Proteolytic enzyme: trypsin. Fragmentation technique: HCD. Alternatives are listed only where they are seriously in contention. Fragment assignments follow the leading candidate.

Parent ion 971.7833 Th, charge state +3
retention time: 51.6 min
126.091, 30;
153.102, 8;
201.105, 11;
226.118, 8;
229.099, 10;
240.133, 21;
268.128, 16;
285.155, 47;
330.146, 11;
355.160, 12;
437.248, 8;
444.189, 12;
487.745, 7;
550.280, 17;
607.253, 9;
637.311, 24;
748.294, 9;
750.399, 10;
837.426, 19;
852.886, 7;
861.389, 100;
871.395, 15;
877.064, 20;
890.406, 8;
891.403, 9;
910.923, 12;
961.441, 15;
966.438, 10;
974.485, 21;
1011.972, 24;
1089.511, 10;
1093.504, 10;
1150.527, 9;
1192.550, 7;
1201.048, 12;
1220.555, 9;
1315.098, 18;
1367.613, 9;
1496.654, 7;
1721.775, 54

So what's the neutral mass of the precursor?
Taking the proton mass 1.00728 off the m/z and then multiplying by 3 gives 2912.328 Da.

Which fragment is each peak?
550.280	y4
637.311	y5
750.399	y6
837.426	y7
974.485	y8
487.745	y8++
1089.511	y9
1220.555	y10
1367.613	y11
1496.654	y12
1721.775	y14
861.389	y14++
910.923	y15++
961.441	y16++
1011.972	y17++
1150.527	y19++
1201.048	y20++
1315.098	y22++
877.064	y22+++
285.155	b2
891.403	b7
1093.504	b9
268.128	b2-NH3
201.105	int(PM-CO)
226.118	int(PQ)
229.099	int(PM)
330.146	int(PMT)
355.160	int(PQE)
444.189	int(NPMT)
607.253	int(PMTNY)
748.294	int(PQEFMD)

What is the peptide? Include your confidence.
* [+42.0106]-KNPMTNYTTVPQEFMDHSISPFMR, probability 99%